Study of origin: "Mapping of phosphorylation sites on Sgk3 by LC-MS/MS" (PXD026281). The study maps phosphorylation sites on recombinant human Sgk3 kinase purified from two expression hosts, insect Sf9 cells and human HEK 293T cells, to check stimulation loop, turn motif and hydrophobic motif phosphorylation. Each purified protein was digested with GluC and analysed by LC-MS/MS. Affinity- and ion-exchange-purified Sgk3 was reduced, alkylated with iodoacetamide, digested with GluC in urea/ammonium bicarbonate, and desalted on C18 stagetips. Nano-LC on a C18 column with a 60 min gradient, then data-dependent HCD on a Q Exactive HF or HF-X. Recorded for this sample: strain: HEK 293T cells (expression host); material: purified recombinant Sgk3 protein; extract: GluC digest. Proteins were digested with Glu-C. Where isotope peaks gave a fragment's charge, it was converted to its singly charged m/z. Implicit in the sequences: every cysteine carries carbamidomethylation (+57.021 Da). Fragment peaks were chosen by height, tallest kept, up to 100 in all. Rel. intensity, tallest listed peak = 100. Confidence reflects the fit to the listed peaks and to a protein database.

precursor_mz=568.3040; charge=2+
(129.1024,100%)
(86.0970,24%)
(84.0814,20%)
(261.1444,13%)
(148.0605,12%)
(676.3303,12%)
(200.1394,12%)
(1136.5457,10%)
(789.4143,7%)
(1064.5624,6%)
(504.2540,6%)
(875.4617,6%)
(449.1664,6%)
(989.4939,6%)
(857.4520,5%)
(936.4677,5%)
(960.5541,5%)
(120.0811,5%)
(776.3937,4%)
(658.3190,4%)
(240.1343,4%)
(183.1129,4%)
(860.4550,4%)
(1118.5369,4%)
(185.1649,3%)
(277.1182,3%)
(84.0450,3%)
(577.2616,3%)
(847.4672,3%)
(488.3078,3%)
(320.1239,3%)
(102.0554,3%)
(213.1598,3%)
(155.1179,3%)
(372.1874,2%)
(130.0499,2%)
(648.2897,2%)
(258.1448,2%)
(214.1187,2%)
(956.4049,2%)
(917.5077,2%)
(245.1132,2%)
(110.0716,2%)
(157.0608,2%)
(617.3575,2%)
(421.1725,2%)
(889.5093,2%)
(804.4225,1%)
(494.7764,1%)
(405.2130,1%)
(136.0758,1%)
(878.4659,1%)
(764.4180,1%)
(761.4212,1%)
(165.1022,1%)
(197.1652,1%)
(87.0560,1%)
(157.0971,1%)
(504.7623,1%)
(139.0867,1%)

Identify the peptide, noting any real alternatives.
AKGDFEKVLE (very high, 99%)

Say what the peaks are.
immonium E-H2O 84.0450, immonium K-NH3 84.0814, immonium L/I 86.0970, immonium E 102.0554, immonium F 120.0811, y1-H2O 130.0499, y1 148.0605, b2-NH3 183.1129, b2 200.1394, b3-NH3 240.1343, y2 261.1444, internal-GDF 320.1239, b4 372.1874, internal-FEK 405.2130, internal-GDFE 449.1664, y4 488.3078, b9^2 494.7764, y6 764.4180, b7 776.3937, a8 847.4672, b8-H2O 857.4520, b8 875.4617, y8 936.4677, y9 1064.5624

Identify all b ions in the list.
b2, b4, b7, b8 and b9.